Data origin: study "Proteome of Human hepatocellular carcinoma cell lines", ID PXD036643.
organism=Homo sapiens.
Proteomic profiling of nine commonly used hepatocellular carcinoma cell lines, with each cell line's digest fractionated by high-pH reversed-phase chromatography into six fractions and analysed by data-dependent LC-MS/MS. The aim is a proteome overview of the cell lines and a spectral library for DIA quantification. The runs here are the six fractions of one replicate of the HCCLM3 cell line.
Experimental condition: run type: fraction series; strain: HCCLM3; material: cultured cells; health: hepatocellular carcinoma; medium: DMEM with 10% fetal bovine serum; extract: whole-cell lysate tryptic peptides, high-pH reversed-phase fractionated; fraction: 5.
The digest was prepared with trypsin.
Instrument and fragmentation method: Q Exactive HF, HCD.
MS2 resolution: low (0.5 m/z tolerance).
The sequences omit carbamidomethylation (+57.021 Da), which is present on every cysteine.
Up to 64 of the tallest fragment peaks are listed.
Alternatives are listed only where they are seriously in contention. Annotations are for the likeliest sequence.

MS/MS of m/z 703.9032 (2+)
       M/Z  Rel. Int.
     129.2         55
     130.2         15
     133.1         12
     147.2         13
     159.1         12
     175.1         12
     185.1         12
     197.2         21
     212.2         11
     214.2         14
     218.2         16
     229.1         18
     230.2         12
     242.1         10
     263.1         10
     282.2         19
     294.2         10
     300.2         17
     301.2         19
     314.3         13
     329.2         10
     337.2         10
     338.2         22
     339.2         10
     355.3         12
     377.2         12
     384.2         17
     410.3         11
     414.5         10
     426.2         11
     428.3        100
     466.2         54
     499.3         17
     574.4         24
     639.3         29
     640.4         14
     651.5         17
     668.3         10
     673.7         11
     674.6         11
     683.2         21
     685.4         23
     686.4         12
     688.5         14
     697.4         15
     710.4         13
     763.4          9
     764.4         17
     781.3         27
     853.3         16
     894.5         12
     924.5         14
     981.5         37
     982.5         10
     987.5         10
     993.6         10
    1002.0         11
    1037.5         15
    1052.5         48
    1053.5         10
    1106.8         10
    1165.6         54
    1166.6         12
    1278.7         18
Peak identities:
ion	m/z
y1-H2O	129.2
y1	147.2
a2	214.2
b2	242.1
b3-H2O	337.2
b3-NH3	338.2
b3	355.3
b4	426.2
y3	466.2
b7	697.4
y5	710.4
y6-H2O	763.4
y6	781.3
y7	894.5
b9-NH3	924.5
y8	981.5
y8 iso1	982.5
y9	1052.5
y9 iso1	1053.5
y10	1165.6
y10 iso1	1166.6
y11	1278.7
Peptide call: KLLASIAEDYRK
Confidence: very strong, 99%
Elemental formula: C63H107N17O19 | Calculated monoisotopic mass: 1405.7929 Da | Precursor error: -0.8 ppm | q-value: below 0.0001 | Organism: Homo sapiens | Residues the ladder does not order: E8-D9, Y10-R11